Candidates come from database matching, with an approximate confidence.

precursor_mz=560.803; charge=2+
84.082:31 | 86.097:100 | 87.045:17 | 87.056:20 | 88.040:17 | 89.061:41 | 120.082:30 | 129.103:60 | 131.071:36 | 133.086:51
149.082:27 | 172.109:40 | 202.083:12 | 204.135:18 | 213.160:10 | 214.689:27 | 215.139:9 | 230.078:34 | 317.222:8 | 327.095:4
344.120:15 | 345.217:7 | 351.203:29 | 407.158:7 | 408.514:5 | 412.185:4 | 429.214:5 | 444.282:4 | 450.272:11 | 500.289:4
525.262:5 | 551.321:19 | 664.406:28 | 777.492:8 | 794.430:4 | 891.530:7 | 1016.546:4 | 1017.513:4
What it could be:
* NDNIITVFGK	99%
Share of listed intensity explained: 59%
Backbone bonds with an ion: 7 of 9
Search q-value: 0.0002
From protein: E1 ubiquitin-activating enzyme (PF3D7_1225800, Q8I5F9)
Protein's organism: Plasmodium falciparum
Measured neutral mass: 1119.591 Da
Assigned peaks: 84.082 imm(K-NH3), 86.097 imm(L/I), 87.056 a1+, 88.040 imm(D), 120.082 imm(F), 129.103 y1-H2O+, 202.083 a2+, 204.135 y2+, 215.139 internal IT, 230.078 b2+, 327.095 b3-NH3+, 344.120 b3+, 351.203 y3+, 450.272 y4+, 551.321 y5+, 664.406 y6+, 777.492 y7+, 891.530 y8+

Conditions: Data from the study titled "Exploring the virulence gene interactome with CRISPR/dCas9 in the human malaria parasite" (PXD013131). Organism of origin: Plasmodium falciparum 3D7. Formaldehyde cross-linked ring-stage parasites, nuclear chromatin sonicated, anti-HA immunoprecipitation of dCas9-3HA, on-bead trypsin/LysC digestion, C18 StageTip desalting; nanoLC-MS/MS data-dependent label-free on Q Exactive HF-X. The sample: strain: 3D7. Proteins were cut into peptides with trypsin. Mass spectrometer: Q Exactive HF-X. Fragmentation method: HCD.